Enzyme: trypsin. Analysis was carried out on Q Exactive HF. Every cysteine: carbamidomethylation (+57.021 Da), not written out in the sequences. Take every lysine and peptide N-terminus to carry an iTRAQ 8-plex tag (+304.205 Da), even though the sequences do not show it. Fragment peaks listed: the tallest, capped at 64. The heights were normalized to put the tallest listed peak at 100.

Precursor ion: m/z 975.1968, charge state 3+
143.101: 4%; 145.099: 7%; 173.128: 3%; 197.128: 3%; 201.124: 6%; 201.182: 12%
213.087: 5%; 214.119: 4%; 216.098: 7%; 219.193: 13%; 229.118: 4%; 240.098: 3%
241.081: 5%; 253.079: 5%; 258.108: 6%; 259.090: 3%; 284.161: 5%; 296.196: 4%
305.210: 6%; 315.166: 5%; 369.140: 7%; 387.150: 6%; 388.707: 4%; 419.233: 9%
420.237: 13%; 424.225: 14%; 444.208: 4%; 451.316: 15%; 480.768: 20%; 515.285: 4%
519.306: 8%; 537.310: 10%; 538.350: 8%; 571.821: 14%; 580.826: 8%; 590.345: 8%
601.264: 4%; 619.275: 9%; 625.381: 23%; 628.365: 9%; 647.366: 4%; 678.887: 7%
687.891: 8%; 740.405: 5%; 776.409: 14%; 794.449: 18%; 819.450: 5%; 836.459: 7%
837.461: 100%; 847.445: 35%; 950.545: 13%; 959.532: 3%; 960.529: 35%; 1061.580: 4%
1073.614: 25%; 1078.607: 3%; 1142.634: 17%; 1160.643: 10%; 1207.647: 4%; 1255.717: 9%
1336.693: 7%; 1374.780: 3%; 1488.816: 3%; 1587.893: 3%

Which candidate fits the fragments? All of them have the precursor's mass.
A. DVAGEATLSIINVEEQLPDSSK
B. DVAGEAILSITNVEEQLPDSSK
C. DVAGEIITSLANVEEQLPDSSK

Pick B, DVAGEAILSITNVEEQLPDSSK. Per candidate, the matched b and y ions number 20 for A, 22 for B and 18 for C.

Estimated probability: 99%
Peak annotations:
451.316: y1
538.350: y2
625.381: y3
740.405: y4
837.461: y5
419.233: y5^2
950.545: y6
1078.607: y7
1207.647: y8
1336.693: y9
420.237: b1
519.306: b2
590.345: b3
647.366: b4
776.409: b5
847.445: b6
960.529: b7
1073.614: b8
1160.643: b9
1374.780: b11
1488.816: b12
1587.893: b13
819.450: y5-H2O
1061.580: y7-NH3
1142.634: b9-H2O
1255.717: b10-H2O
173.128: LS-CO internal
201.124: LS internal
213.087: PD internal
214.119: NV internal
216.098: TN internal
229.118: VE internal
240.098: EQ-H2O internal
241.081: EE-H2O internal
258.108: EQ internal
259.090: EE internal
315.166: TNV internal
369.140: EEQ-H2O internal
387.150: EEQ internal
444.208: TNVE internal
305.210: intact tag